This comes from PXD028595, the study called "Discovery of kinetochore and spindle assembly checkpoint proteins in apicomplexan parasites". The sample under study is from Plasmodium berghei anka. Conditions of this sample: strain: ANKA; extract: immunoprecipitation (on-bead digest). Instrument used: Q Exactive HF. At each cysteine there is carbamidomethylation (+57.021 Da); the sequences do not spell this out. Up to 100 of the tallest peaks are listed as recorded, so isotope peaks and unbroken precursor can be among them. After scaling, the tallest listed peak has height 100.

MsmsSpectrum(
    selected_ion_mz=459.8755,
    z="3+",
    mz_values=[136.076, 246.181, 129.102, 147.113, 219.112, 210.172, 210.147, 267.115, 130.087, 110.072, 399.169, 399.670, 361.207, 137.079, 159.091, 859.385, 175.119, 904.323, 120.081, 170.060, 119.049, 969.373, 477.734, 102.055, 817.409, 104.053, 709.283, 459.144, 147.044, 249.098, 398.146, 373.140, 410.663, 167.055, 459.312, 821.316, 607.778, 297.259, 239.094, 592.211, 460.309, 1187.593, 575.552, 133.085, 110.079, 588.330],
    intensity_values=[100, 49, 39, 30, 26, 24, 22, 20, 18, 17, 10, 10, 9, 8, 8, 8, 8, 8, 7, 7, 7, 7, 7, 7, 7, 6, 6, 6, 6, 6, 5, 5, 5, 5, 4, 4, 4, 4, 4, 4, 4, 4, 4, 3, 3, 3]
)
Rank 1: YMEHNN(deam)NIDVK
Estimated probability: 45%
Alternative assignments: YMEHN(deam)NNIDVK - 45%; YMEHNNN(deam)IDVK - 5%
Peak labels (best match): {"102.055": "imm E", "104.053": "imm M", "110.072": "imm H", "129.102": "y1-H2O", "130.087": "y1-NH3", "136.076": "imm Y", "137.079": "imm Y M+1", "147.113": "y1", "246.181": "y2", "267.115": "a2", "361.207": "y3", "398.146": "int MEH", "477.734": "y8++", "588.330": "y5", "607.778": "y10++", "817.409": "y7", "904.323": "b7"}